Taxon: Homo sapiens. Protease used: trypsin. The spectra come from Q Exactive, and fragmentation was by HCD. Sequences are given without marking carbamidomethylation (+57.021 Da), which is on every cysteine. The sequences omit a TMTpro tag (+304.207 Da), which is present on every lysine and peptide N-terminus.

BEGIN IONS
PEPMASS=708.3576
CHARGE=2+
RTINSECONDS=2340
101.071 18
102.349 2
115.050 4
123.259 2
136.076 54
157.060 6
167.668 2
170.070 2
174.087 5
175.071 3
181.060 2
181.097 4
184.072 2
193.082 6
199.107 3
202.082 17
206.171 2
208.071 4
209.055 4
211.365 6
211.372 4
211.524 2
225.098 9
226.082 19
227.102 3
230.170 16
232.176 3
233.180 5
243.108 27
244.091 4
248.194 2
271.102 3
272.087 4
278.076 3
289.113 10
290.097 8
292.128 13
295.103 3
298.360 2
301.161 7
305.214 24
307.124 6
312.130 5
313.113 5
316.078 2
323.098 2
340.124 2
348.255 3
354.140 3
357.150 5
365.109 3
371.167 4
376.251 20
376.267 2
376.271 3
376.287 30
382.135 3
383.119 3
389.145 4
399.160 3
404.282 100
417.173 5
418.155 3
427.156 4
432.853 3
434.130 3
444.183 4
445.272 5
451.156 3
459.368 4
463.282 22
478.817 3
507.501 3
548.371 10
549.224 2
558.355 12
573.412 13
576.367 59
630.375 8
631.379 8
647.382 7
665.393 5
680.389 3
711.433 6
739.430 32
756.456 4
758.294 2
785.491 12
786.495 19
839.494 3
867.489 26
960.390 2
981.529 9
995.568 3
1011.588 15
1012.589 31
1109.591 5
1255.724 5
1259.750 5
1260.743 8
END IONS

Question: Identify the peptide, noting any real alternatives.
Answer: {"ASIYQNQNSS": "confident, 99%"}

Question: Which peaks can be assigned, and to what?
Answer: Imm-Q 101.071, Imm-Y 136.076, y2-H2O 175.071, y2 193.082, y3-H2O 289.113, y3-NH3 290.097, cleaved tag 305.214, y3 307.124, a1 348.255, internal NQN 357.150, internal QNQ 371.167, b1 376.251, y4-H2O 417.173, y4-NH3 418.155, internal NQNS 444.183, b2-H2O 445.272, b2 463.282, a3 548.371, y5 549.224, b3-H2O 558.355, b3 576.367, a4 711.433, b4 739.430, a5 839.494, b5 867.489, b6 981.529, b7 1109.591

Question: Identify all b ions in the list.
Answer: b1, b2, b3, b4, b5, b6 and b7.

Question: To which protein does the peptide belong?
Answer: Zinc finger protein ubi-d4 (DPF2, Q92785), residues 382 to 391.

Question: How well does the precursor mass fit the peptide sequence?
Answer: The m/z calculates to 708.3579, so the error is -0.5 ppm.

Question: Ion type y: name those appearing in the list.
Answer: y2, y3 and y5.